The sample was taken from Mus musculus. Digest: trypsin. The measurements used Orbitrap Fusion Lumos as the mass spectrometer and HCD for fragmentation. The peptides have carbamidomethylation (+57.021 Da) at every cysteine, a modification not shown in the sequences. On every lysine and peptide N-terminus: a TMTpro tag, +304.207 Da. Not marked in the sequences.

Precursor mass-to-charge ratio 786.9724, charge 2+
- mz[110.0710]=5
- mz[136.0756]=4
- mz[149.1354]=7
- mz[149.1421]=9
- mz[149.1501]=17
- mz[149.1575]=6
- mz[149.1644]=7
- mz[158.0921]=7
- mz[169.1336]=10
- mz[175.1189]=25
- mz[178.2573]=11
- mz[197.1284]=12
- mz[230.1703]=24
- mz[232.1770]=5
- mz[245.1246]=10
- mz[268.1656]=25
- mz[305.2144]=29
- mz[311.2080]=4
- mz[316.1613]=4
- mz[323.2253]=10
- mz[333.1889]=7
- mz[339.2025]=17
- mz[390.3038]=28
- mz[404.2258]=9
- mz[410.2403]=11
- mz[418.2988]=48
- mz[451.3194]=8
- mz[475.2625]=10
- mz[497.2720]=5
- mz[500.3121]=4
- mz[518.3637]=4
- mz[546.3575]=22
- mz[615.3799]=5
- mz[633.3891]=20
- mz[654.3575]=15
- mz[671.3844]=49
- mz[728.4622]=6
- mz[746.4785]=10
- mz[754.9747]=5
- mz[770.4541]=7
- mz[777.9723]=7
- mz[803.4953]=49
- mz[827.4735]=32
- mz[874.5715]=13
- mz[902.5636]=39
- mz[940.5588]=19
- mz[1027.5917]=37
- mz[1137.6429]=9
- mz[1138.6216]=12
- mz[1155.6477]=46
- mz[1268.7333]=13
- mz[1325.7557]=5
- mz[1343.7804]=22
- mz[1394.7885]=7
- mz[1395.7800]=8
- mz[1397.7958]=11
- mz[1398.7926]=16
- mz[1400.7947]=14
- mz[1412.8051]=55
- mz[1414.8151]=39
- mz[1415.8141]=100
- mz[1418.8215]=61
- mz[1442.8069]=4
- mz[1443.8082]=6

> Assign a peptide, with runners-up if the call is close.
LQSLGVPVAAASR - 99%

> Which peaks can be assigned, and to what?
y1 +R at 175.1189, y3 +AS at 333.1889, y4 +A at 404.2258, y5 +A at 475.2625, y7 +PV at 671.3844, y8 +V at 770.4541, y9 +G at 827.4735, y10 +L at 940.5588, y11 +S at 1027.5917, y12 +Q at 1155.6477, b1 +L at 418.2988, b2 +Q at 546.3575, b3 +S at 633.3891, b4 +L at 746.4785, b5 +G at 803.4953, b6 +V at 902.5636, y1-NH3 at 158.0921, y2-NH3 at 245.1246, y3-NH3 at 316.1613, y7-NH3 at 654.3575, y12-H2O at 1137.6429, y12-NH3 at 1138.6216, b3-H2O at 615.3799, b4-H2O at 728.4622, a1 at 390.3038, a2 at 518.3637, a6 at 874.5715, precursor-H2O 2+ at 777.9723, int VP-CO at 169.1336, int VP at 197.1284, int PVA at 268.1656, int PVAA at 339.2025, int PVAAA at 410.2403, int PVAAAS at 497.2720, intact tag at 305.2144

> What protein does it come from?
Magnesium-dependent phosphatase 1 (Mdp1, Q9D967), residues 58 to 70.

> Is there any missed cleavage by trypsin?
No.

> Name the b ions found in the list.
b1, b2, b3, b4, b5 and b6.